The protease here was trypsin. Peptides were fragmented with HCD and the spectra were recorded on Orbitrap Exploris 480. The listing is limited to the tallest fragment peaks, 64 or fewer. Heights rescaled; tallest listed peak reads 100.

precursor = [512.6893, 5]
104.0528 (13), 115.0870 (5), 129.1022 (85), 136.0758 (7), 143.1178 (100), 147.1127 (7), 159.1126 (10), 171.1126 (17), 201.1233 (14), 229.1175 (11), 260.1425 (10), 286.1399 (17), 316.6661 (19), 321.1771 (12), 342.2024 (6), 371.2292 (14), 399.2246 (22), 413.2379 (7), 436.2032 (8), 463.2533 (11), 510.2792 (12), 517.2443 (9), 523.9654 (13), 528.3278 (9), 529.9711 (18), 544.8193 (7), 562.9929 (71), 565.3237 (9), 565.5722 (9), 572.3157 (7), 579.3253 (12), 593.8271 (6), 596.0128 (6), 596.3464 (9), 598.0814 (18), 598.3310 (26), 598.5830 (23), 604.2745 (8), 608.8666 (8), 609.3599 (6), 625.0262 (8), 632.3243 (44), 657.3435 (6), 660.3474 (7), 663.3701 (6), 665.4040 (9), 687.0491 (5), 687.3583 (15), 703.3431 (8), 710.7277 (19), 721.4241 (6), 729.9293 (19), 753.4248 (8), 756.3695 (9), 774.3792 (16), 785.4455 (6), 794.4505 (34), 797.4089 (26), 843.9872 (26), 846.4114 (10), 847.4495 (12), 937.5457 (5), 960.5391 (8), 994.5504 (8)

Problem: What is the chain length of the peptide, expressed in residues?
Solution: The peptide has 24 residues.

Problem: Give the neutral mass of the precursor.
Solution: Using (m/z − 1.00728) × 5, the mass is 2558.410 Da.

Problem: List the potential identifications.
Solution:
1. GIMKAADSVVEELKKISKPVDSSK - 99%

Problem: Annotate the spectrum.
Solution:
immonium M: 104.05
y1-H2O: 129.10
a2: 143.12
y1: 147.11
b2: 171.11
internal IS: 201.12
internal VE: 229.12
internal MK: 260.14
y6²⁺: 316.67
y3: 321.18
internal ELK: 371.23
y4: 436.20
y14³⁺: 529.97
y10²⁺: 544.82
y15³⁺: 562.99
y16³⁺: 596.01
y16³⁺ M+1: 596.35
y11²⁺: 608.87
y17³⁺: 625.03
y6: 632.32
y18³⁺: 663.37
y12²⁺: 665.40
y19³⁺: 687.05
y20³⁺: 710.73
y13²⁺: 729.93
y21³⁺: 753.42
b8-H2O: 756.37
b8: 774.38
y14-H2O²⁺: 785.45
y14²⁺: 794.45
y15²⁺: 843.99
y8: 847.45
y9: 960.54
y18²⁺: 994.55

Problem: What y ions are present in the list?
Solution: y1, y3, y4, y6, y8, y9, y10, y11, y12, y13, y14, y15, y16, y17, y18, y19, y20 and y21.

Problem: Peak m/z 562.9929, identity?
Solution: m/z 562.9929 is due to y15³⁺, that is, the last 15 residues (VEELKKISKPVDSSK), charge 3+.

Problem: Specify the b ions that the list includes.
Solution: b2 and b8.

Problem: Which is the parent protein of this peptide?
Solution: Chaperonin GroEL (groEL, B2UKV8), residues 118 to 141.